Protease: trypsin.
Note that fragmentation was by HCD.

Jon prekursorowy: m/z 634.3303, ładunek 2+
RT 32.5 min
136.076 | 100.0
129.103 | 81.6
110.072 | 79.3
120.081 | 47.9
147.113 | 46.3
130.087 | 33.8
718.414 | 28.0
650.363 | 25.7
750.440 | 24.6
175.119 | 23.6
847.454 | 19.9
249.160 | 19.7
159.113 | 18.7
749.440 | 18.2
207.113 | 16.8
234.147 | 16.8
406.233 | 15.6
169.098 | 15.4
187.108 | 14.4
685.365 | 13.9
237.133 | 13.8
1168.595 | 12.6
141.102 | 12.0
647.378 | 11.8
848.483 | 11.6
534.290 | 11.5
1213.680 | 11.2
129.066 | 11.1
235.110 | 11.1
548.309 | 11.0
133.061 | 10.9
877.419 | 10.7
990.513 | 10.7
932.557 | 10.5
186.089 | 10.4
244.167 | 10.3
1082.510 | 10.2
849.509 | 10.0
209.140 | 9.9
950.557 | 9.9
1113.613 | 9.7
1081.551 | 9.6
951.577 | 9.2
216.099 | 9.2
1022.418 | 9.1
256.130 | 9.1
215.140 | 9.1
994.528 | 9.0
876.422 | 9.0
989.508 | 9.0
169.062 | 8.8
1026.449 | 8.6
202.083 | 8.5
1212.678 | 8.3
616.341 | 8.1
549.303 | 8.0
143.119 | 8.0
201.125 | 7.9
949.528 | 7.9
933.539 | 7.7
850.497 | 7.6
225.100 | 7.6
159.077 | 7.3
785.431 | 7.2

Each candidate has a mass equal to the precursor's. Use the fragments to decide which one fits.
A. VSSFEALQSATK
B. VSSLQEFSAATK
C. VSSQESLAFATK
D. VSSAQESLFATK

VSSFEALQSATK, listed as A. b and y ion matches: 10 for A, 5 for B, 5 for C and 5 for D.

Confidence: almost certain, 99%
Peaks accounted for: [(120.081, "immonium F"), (129.103, "y1-H2O"), (130.087, "y1-NH3"), (147.113, "y1"), (159.113, "a2"), (169.098, "b2-H2O"), (187.108, "b2"), (256.130, "b3-H2O"), (406.233, "y4"), (534.290, "y5"), (647.378, "y6"), (718.414, "y7"), (847.454, "y8"), (994.528, "y9"), (1081.551, "y10"), (1168.595, "y11")]